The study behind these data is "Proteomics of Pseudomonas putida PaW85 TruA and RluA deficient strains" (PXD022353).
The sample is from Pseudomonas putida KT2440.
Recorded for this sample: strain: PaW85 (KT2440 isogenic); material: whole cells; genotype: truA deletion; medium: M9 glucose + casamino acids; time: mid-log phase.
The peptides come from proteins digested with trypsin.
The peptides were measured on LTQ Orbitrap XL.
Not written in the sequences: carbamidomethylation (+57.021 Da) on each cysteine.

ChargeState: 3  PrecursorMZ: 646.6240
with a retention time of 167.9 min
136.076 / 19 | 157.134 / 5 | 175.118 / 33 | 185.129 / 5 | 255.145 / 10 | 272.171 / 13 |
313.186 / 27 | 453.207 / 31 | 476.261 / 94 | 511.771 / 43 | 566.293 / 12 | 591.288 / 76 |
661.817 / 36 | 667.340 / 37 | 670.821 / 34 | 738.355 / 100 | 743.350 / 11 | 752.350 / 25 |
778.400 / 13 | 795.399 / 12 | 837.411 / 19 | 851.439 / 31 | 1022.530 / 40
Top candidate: IAQPDCANGCLFDGFPR [0.99]
Modified residues: only the fixed ones
Elemental formula: C83H124N24O26S2
Monoisotopic mass: 1936.8560 Da
Error: -3.0 ppm
Matched intensity: 54%
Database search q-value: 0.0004
Species: Pseudomonas putida
Neutral mass: 1936.850 Da
Annotation:
* 157.13 = a2
* 175.12 = y1
* 185.13 = b2
* 255.15 = y2-NH3
* 272.17 = y2
* 313.19 = b3
* 476.26 = y4
* 591.29 = y5
* 738.36 = y6
* 851.44 = y7